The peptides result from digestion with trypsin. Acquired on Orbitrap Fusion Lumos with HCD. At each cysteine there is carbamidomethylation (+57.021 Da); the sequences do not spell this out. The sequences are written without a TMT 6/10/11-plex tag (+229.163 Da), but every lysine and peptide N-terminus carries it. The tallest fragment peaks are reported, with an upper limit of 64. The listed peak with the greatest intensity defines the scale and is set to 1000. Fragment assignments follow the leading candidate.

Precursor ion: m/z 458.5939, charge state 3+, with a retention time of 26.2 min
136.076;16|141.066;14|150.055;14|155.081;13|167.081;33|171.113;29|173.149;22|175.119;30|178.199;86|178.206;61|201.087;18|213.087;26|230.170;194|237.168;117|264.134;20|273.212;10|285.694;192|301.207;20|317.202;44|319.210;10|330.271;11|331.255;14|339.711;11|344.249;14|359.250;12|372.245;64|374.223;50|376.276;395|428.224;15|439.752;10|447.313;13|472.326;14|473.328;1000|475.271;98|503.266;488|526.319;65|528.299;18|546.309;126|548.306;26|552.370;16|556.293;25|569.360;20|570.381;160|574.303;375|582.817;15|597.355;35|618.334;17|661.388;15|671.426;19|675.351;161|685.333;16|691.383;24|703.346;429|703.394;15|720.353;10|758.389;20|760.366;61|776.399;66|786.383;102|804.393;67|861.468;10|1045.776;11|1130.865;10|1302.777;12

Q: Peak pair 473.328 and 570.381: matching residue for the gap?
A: It works out to 97.053, which fits proline (P) (residue mass 97.053).

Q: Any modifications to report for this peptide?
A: None.

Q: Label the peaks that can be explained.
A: [(376.276, "y1 +K"), (473.328, "y2 +P"), (237.168, "y2++"), (570.381, "y3 +P"), (285.694, "y3++"), (671.426, "y4 +T"), (317.202, "b1 +S"), (374.223, "b2 +G"), (503.266, "b3 +E"), (574.303, "b4 +A"), (703.346, "b5 +E"), (804.393, "b6 +T"), (359.250, "y1-NH3"), (552.370, "y3-H2O"), (556.293, "b4-H2O"), (685.333, "b5-H2O"), (786.383, "b6-H2O"), (475.271, "a3"), (546.309, "a4"), (675.351, "a5"), (776.399, "a6"), (201.087, "int. EA"), (230.170, "whole tag")]

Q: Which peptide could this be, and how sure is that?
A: {"SGEAETPPK": 0.99}

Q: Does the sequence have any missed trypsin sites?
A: None were missed.